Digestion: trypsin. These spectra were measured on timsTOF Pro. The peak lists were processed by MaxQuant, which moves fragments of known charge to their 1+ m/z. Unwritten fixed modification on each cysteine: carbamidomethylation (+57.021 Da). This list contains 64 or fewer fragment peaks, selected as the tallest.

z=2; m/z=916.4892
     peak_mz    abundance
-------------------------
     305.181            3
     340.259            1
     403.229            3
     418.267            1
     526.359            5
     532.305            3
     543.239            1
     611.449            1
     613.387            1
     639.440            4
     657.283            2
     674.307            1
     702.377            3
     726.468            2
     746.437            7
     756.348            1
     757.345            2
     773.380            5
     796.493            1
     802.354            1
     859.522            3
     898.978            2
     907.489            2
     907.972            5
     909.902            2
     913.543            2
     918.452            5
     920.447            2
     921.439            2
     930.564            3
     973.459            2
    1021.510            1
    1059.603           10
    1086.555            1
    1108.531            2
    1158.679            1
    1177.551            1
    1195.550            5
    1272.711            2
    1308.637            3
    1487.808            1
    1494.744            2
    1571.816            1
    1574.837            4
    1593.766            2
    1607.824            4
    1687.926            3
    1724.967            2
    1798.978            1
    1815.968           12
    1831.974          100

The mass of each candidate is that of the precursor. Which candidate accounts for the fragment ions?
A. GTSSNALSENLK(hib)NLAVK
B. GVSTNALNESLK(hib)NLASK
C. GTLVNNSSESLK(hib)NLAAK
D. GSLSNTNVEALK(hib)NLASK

Choose D, GSLSNTNVEALK(hib)NLASK. A count of matched b and y ions gives 0 for A, 8 for B, 3 for C and 16 for D.

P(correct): 0.90
Labelled peaks: 305.181 -> y3 | 418.267 -> y4 | 532.305 -> y5 | 746.437 -> y6 | 859.522 -> y7 | 930.564 -> y8 | 1059.603 -> y9 | 1158.679 -> y10 | 1272.711 -> y11 | 1487.808 -> y13 | 1574.837 -> y14 | 1687.926 -> y15 | 674.307 -> b7 | 773.380 -> b8 | 973.459 -> b10 | 1086.555 -> b11 | 913.543 -> y8-NH3 | 543.239 -> b6-NH3 | 657.283 -> b7-NH3 | 756.348 -> b8-NH3 | 907.489 -> precursor-H2O^2+ | 907.972 -> precursor-NH3^2+ | 1831.974 -> precursor